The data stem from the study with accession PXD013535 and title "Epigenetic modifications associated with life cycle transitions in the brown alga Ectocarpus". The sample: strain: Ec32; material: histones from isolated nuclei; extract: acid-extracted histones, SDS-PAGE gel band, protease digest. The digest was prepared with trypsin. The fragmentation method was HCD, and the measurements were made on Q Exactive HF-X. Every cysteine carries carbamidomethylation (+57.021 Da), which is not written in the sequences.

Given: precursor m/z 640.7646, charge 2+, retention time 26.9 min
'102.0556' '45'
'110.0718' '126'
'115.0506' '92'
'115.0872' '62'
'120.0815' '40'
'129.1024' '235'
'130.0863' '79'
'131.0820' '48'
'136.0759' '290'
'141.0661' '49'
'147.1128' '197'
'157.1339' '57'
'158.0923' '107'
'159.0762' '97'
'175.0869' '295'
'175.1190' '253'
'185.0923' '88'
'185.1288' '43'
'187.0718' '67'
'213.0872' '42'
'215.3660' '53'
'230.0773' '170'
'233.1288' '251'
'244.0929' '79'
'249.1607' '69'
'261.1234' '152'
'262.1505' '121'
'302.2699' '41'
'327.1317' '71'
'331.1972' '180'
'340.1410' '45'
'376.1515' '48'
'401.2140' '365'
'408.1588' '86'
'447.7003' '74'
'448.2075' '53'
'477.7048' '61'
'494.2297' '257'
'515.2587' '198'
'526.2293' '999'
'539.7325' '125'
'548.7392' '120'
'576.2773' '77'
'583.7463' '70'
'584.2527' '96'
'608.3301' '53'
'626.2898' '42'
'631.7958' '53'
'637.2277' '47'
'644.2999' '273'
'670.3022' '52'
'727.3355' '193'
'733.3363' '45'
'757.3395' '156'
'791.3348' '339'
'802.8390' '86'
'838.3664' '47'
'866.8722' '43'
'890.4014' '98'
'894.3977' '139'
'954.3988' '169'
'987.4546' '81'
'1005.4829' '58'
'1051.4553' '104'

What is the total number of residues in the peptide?
11 residues.

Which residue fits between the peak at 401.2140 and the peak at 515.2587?
The difference is 114.0447, which corresponds to asparagine (N), residue mass 114.0429.

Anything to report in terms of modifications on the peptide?
Yes, modified as follows: oxidation on M6.

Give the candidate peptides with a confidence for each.
GGDPYM(+15.99)ENPER (99%)

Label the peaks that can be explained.
526.2293 -> y8²⁺ | 401.2140 -> y3 | 791.3348 -> y6 | 136.0759 -> Y immonium | 644.2999 -> y5 | 494.2297 -> y8-CH4SO²⁺ | 175.1190 -> y1 | 233.1288 -> int PY-CO | 515.2587 -> y4 | 727.3355 -> y6-CH4SO | 230.0773 -> b3 | 954.3988 -> y7 | 261.1234 -> int PY | 158.0923 -> y1-NH3 | 1051.4553 -> y8 | 890.4014 -> y7-CH4SO | 584.2527 -> y9²⁺ M+1 | 115.0506 -> b2 | 185.0923 -> int DP-CO | 408.1588 -> int PYM(+15.99) | 987.4546 -> y8-CH4SO | 244.0929 -> int EN | 327.1317 -> b4 | 583.7463 -> y9²⁺ | 477.7048 -> y7²⁺ | 376.1515 -> int DPY | 637.2277 -> b6 | 102.0556 -> E immonium | 213.0872 -> int DP | 626.2898 -> y5-H2O

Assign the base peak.
m/z 526.2293: y8²⁺, the last 8 residues (PYMENPER), charge 2+.

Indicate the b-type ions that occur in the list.
b2, b3, b4 and b6.

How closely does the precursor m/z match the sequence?
The m/z calculates to 640.7642, so the error is +0.6 ppm.